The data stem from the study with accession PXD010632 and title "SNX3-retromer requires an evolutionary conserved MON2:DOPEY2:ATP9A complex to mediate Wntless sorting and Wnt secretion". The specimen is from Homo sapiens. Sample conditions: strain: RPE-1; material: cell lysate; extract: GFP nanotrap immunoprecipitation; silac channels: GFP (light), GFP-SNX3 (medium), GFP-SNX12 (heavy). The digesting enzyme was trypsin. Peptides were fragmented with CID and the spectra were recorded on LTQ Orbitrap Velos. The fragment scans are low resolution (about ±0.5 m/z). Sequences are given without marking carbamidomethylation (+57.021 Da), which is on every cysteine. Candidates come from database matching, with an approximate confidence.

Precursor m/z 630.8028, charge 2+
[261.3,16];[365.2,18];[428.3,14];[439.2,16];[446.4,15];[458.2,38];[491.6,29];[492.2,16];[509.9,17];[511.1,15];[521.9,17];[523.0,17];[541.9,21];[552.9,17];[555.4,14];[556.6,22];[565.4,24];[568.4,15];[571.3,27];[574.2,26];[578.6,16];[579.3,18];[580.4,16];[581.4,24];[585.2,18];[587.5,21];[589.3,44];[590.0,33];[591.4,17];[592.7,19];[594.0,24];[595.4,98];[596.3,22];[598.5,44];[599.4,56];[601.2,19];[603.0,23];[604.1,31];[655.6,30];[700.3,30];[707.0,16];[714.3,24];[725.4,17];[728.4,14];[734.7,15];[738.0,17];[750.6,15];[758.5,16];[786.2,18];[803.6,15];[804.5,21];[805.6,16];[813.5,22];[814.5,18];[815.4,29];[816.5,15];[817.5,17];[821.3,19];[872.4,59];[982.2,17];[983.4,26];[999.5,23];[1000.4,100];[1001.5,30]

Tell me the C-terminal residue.
R (arginine).

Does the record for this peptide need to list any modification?
Yes. Modification list: oxidation on M2 and a heavy SILAC label on R10.

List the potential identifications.
LM(+15.99)QGDEICLR(+10.01)
Probability: 99%

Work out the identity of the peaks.
mz,ion
1000.4,y8
872.4,y7
458.2,y3
700.3,y5
1001.5,y8+i
815.4,y6
571.3,y4
983.4,y8-NH3
574.2,y9(2+)
816.5,y6+i

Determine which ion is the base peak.
Peak m/z 1000.4 -> y8: the last 8 residues (QGDEICLR), charge 1+.

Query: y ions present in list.
y3, y4, y5, y6, y7, y8 and y9.